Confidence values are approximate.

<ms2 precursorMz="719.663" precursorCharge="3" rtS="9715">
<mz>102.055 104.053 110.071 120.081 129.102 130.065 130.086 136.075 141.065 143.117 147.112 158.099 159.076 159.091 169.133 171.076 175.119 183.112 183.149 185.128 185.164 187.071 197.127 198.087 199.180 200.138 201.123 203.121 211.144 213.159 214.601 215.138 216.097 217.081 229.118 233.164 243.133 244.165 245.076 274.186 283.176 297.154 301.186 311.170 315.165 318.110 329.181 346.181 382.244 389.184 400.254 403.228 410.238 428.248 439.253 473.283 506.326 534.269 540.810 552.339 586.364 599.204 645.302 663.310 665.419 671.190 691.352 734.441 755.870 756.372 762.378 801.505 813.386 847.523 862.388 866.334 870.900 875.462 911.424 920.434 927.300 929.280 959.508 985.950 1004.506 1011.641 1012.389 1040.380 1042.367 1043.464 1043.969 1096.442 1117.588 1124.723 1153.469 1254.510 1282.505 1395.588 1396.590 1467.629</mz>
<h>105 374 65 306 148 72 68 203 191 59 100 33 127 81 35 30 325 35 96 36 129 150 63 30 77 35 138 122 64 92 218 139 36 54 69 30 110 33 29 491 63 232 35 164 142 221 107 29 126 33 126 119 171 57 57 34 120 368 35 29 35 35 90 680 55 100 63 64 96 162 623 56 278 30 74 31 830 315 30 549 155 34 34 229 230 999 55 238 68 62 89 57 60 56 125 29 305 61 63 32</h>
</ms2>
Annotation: 175.119: y1 +R, 274.186: y2 +V, 403.228: y3 +E, 534.269: y4 +M, 663.310: y5 +E, 762.378: y6 +V, 875.462: y7 +L, 1004.506: y8 +E, 1117.588: y9 +L, 691.352: y11++ +E[Cation:Na]L, 755.870: y12++ +E, 813.386: y13++ +D, 870.900: y14++ +D, 920.434: y15++ +V, 985.950: y16++ +M, 1043.464: y17++ +D, 187.071: b2 +AD, 318.110: b3 +M, 927.300: b8, 1040.380: b9 +L, 1153.469: b10 +L, 1282.505: b11 +E, 1395.588: b12 +L, 645.302: y5-H2O, 862.388: y14-NH3++, 911.424: y15-H2O++, 159.076: a2, 1012.389: a9, 1254.510: a11, 185.164: LV-CO internal, 201.123: VE-CO internal, 213.159: LV internal, 215.138: LE-CO internal, 217.081: DE-CO internal, 229.118: VE internal, 243.133: LE internal, 245.076: DE internal, 102.055: immonium E, 104.053: immonium M, 756.372: y12++ isotope, 1043.969: y17++ isotope, 1396.590: b12 isotope
ID: ADMVDDEELLELVEMEVR with a sodium ion in place of a proton (+21.982 Da); the site is not settled, probability 90%
Observed mass: 2155.967 Da

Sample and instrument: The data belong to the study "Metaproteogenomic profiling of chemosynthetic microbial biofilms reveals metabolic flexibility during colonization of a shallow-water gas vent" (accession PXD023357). The sample: organism: microbial mat metagenome (Epsilon- and Gammaproteobacteria); material: filamentous microbial biofilm; setting: shallow-water marine gas vent, about 3 m depth; extract: total protein, Laemmli buffer and urea, in-gel trypsin digest; method: label-free nanoLC-MS/MS, C18, Q Exactive HF, data-dependent acquisition. Enzymatic digestion was performed using trypsin.